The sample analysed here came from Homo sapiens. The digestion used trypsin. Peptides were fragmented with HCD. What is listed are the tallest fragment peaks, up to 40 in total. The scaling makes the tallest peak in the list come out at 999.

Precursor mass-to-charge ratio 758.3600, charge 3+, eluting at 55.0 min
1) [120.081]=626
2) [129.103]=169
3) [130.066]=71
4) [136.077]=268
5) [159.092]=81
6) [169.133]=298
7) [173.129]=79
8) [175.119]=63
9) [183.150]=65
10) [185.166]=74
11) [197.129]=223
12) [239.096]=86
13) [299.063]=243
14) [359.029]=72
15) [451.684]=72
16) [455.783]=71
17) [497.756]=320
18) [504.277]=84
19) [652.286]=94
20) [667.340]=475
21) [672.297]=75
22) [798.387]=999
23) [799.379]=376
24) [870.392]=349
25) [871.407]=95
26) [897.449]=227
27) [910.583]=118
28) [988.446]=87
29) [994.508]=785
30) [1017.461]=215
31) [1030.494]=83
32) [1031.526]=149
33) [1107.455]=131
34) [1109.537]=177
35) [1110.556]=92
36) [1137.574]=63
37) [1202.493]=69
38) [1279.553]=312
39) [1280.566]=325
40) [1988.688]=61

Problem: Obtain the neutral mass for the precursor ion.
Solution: Take the m/z, subtract 1.00728, multiply what remains by 3, and you get 2272.058 Da.

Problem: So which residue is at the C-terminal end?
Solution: R (arginine).

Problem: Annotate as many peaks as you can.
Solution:
| m/z | ion |
|---|---|
| 120.081 | immonium F |
| 136.077 | immonium Y |
| 159.092 | immonium W |
| 169.133 | internal PV-CO |
| 175.119 | y1 |
| 197.129 | internal PV |
| 497.756 | y8++ |
| 504.277 | y4 |
| 652.286 | b5 |
| 667.340 | y5 |
| 798.387 | y6 |
| 870.392 | b7 |
| 897.449 | y7 |
| 994.508 | y8 |
| 1017.461 | b8 |
| 1109.537 | y9 |
| 1279.553 | b10 |
| 1280.566 | b10 isotope |

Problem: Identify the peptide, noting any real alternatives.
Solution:
- VNWHDFAFFDPVMYESLR: 99%

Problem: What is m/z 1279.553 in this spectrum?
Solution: m/z 1279.553 = b10; the first 10 residues (VNWHDFAFFD), charge 1+.